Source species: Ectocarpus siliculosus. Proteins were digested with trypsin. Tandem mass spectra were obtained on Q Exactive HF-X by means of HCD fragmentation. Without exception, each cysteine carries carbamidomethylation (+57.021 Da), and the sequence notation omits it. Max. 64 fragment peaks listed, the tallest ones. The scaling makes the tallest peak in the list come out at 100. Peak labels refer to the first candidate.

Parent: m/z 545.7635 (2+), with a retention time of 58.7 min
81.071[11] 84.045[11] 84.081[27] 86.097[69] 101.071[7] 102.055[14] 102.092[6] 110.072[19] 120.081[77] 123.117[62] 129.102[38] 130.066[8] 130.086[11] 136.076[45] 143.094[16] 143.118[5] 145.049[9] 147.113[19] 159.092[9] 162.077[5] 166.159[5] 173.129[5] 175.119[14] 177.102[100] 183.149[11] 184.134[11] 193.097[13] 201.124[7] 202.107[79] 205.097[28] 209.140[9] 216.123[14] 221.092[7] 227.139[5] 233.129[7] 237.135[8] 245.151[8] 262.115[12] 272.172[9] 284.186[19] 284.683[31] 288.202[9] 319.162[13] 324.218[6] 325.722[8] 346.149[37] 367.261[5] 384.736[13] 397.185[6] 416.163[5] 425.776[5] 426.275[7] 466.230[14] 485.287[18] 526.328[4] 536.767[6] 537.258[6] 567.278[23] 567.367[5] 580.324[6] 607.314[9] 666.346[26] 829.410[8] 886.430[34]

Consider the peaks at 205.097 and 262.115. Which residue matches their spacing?
The separation is 57.018, consistent with glycine (G) at residue mass 57.021.

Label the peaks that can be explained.
y1 +K (147.113) | y3 +GD (319.162) | y4 +F (466.230) | y5 +T (567.278) | y6 +V (666.346) | y7 +Y (829.410) | y8 +G (886.430) | b2 +GF (205.097) | b3 +G (262.115) | y1-H2O (129.102) | y1-NH3 (130.086) | a2 (177.102) | imm. K-NH3 (84.081) | imm. F (120.081) | imm. Y (136.076)

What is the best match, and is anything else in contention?
GFGYVTFGDK
Certainty: 99%

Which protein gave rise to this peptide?
Eukaryotic initiation factor 4B (EIF4B, D7FML6), residues 182 to 191.

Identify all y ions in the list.
y1, y3, y4, y5, y6, y7 and y8.

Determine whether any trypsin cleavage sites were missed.
No missed sites.